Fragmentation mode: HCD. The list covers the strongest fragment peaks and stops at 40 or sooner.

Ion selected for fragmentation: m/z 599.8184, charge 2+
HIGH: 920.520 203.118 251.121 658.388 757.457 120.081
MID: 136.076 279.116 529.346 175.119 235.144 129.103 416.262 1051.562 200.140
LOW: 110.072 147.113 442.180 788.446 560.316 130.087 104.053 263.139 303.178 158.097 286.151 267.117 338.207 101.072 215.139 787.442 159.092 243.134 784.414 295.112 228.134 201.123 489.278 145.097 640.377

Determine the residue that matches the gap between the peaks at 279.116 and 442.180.
Spacing 163.064 -> tyrosine (Y), residue mass 163.063.

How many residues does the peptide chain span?
Peptide length = 9 residues.

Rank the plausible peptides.
FMYVELIQR
Confidence: high

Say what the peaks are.
imm. Q: 101.07
imm. M: 104.05
imm. F: 120.08
imm. Y: 136.08
y1: 175.12
int. EL-28: 215.14
int. YV-28: 235.14
int. EL: 243.13
a2: 251.12
int. YV: 263.14
int. MY-28: 267.12
b2: 279.12
y2-17: 286.15
int. MY: 295.11
y2: 303.18
y3: 416.26
b3: 442.18
y4: 529.35
y5-18: 640.38
y5: 658.39
y6: 757.46
y7: 920.52
y8: 1051.56

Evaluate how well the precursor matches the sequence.
Calc. m/z 599.8181, error +0.5 ppm.

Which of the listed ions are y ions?
y1, y2, y3, y4, y5, y6, y7 and y8.

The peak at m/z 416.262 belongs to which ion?
The ion y3 gives the peak at m/z 416.262; it corresponds to the last 3 residues (IQR), charge 1+.

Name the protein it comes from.
DNA-dependent protein kinase catalytic subunit (PRKDC, P78527), residues 383 to 391.